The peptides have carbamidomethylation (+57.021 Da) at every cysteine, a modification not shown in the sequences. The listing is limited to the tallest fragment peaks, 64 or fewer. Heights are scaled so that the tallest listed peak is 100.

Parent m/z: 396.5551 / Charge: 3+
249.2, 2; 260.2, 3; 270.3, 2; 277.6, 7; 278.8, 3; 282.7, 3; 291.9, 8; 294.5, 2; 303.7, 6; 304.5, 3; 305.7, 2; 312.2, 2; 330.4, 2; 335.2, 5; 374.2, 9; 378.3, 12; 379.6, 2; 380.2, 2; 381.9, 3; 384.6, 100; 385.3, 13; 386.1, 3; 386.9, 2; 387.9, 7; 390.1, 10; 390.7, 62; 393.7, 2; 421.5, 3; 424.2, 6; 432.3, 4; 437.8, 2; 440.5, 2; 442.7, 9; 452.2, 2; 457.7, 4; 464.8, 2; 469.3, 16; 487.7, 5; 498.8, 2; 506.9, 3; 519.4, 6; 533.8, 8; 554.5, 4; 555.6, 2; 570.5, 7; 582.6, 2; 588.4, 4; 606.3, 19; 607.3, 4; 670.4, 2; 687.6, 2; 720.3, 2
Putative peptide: RLQALSSQER - secure, 98%
PTMs: none
Calculated monoisotopic mass: 1186.6418 Da
Error: +1.4 ppm
Share of listed intensity explained: 33%
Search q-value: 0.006
Measured neutral mass: 1186.643 Da
Stretches of unproven order: R1-L2, Q3-A4, E9-R10
Annotated peaks:
249.2, 2 none; 260.2, 3 none; 270.3, 2 b2; 277.6, 7 none; 278.8, 3 none; 282.7, 3 none; 291.9, 8 none; 294.5, 2 none; 303.7, 6 y5++; 304.5, 3 none; 305.7, 2 none; 312.2, 2 none; 330.4, 2 none; 335.2, 5 b6++; 374.2, 9 none; 378.3, 12 none; 379.6, 2 none; 380.2, 2 none; 381.9, 3 none; 384.6, 100 none; 385.3, 13 none; 386.1, 3 none; 386.9, 2 none; 387.9, 7 none; 390.1, 10 none; 390.7, 62 precursor-H2O+++; 393.7, 2 none; 421.5, 3 none; 424.2, 6 none; 432.3, 4 y3; 437.8, 2 none; 440.5, 2 none; 442.7, 9 b8++; 452.2, 2 none; 457.7, 4 none; 464.8, 2 none; 469.3, 16 b4; 487.7, 5 none; 498.8, 2 none; 506.9, 3 none; 519.4, 6 y4; 533.8, 8 none; 554.5, 4 none; 555.6, 2 none; 570.5, 7 none; 582.6, 2 none; 588.4, 4 none; 606.3, 19 y5; 607.3, 4 y5 isotope; 670.4, 2 none; 687.6, 2 none; 720.3, 2 none

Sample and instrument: Proteins were digested with trypsin. Source instrument: LTQ Orbitrap. Expect fragment mass errors of up to 0.5 m/z.